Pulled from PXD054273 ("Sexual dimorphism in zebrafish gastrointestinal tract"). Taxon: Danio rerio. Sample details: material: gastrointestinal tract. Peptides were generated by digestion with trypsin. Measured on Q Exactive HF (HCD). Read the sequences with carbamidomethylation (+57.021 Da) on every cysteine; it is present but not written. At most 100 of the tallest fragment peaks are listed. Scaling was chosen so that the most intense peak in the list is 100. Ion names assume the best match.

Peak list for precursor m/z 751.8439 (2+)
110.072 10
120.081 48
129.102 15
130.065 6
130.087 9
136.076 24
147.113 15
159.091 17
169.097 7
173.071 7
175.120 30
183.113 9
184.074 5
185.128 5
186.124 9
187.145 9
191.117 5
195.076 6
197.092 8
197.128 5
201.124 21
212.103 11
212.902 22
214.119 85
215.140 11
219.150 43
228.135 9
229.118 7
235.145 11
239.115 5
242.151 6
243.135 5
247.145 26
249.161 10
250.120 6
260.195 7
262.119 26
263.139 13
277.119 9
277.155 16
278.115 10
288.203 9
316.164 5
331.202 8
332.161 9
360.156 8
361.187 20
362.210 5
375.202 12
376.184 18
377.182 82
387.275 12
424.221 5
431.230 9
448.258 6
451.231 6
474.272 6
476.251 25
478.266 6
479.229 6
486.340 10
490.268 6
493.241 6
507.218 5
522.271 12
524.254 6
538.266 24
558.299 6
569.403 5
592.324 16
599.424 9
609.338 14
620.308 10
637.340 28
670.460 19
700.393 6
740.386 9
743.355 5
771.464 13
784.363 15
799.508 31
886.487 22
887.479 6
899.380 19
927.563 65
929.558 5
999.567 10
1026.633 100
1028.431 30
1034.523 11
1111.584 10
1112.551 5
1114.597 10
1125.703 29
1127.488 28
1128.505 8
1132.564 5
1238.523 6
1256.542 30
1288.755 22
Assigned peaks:
120.081  imm F
175.120  y1
219.150  a2
247.145  b2
376.184  b3
451.231  y3
522.271  y4
784.363  y6
899.380  y7
1028.431  y8
1127.488  y9
1238.523  y10-H2O
1256.542  y10
Ranked matches:
- VFEVEDFDAFER - 99%
PTMs: none | Monoisotopic mass: 1501.6725 Da | Error: +0.5 ppm | Explained intensity: 20% | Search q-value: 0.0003 | Protein: Collagen alpha-1(XII) chain (col12a1a, A0AB32TBL0) | Observed mass: 1501.673 Da | Peptide ends: one end was not made by the enzyme